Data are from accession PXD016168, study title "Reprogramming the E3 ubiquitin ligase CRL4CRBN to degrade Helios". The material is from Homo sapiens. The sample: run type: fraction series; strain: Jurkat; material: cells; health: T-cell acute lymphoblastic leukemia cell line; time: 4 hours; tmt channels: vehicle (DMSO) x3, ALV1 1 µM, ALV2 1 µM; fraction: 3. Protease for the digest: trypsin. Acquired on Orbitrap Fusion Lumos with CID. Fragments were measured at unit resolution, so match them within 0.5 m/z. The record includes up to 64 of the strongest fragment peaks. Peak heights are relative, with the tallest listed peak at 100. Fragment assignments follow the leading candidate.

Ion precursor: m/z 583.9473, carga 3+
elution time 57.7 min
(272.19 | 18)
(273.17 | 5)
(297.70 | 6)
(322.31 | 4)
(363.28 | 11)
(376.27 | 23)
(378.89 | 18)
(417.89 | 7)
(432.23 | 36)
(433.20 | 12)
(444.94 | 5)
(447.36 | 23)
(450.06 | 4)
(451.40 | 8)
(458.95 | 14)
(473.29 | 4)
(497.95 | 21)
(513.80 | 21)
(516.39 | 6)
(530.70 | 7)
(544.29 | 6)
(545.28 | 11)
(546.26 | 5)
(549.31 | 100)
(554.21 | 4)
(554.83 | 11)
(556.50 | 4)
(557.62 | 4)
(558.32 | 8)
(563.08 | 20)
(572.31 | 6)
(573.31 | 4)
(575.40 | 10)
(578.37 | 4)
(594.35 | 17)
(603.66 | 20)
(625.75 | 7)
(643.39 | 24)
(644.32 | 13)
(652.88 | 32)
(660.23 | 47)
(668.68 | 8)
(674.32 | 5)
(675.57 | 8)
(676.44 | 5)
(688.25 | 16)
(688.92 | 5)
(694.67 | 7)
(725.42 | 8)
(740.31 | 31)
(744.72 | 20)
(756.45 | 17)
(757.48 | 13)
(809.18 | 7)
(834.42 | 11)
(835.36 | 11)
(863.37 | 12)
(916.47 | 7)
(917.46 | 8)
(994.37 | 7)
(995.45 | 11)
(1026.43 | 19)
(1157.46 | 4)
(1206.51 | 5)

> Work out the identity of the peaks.
y2 +PR 272.19, y3 +C(+57.02) 432.23, y4 +L 545.28, y5 +E 674.32, y6 +C(+57.02) 834.42, y6^2 417.89, y7 +C(+57.02) 994.37, y7^2 497.95, y8^2 +L 554.21, y9 +V 1206.51, b3 +(+229.16)-EGQ 544.29, b4 +V 643.39, b5 +L 756.45, b5^2 378.89, b6 +C(+57.02) 916.47, b6^2 458.95, b9^2 +C(+57.02)EL 660.23, b10^2 +C(+57.02) 740.31, b8-H2O^2 594.35, a3 516.39, y9^2 or b8^2 603.66, y3+i 433.20, y4+i 546.26, b4+i 644.32

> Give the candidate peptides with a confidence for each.
(+229.16)-EGQVLC(+57.02)C(+57.02)ELC(+57.02)PR (confidence 0.99)